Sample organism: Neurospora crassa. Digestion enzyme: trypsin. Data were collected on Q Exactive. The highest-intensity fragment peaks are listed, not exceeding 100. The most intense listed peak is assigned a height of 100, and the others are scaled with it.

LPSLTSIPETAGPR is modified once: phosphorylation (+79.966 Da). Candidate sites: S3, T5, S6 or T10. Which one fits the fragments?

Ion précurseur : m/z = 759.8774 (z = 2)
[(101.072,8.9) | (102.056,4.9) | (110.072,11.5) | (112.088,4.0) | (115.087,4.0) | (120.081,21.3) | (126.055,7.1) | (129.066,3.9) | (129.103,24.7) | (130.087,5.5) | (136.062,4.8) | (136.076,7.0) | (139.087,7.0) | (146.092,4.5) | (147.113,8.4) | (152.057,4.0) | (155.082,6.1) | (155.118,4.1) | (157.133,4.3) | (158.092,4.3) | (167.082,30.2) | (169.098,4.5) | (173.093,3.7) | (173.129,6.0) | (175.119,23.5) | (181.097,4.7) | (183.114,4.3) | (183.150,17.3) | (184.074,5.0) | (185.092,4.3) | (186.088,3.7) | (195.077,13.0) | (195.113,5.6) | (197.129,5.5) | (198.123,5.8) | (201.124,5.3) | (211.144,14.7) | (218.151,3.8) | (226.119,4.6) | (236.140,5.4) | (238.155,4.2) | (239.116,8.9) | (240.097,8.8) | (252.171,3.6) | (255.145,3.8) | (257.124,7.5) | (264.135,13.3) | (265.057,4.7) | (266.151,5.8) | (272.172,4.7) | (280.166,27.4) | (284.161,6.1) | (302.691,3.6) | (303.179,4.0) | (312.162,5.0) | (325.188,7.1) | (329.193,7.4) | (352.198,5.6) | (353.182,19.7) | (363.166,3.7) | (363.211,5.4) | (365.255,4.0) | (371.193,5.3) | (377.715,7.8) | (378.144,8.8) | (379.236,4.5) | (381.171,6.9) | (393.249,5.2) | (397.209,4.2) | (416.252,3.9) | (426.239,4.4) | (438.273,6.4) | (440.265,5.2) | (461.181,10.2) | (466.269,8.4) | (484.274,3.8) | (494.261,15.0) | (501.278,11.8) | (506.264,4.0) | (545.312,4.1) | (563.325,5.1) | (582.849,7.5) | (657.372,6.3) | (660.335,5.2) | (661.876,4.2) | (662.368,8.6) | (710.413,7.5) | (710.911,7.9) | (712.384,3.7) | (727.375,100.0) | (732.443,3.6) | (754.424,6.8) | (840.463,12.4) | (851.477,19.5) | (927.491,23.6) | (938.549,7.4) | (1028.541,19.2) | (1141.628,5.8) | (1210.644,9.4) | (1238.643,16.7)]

Localized to S3: LPS[Phospho]LTSIPETAGPR. Placement on S3 fits b3 at 378.144, y10 at 1028.541 and y11 at 1141.628; placement on T5 does not. Checked against b3 at 378.144, y9 at 927.491 and y10 at 1028.541: S3 fits, no fit for S6. Compatible with y7 at 727.375, y9 at 927.491 and y10 at 1028.541: S3. Not compatible: T10.

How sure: 90%
What each peak is: 727.375: y7, 280.166: b3-H3PO4, 927.491: y9, 175.119: y1, 1028.541: y10, 183.150: a2, 211.144: b2, 840.463: y8, 501.278: y5, 1210.644: y12-H3PO4, 378.144: b3, 329.193: y3, 1141.628: y11, 393.249: b4-H3PO4, 312.162: y3-NH3, 102.056: imm. E, 272.172: y2, 226.119: int. AGP, 158.092: y1-NH3, 112.088: imm. R-NH3, 506.264: y10-NH3 2+, 255.145: y2-NH3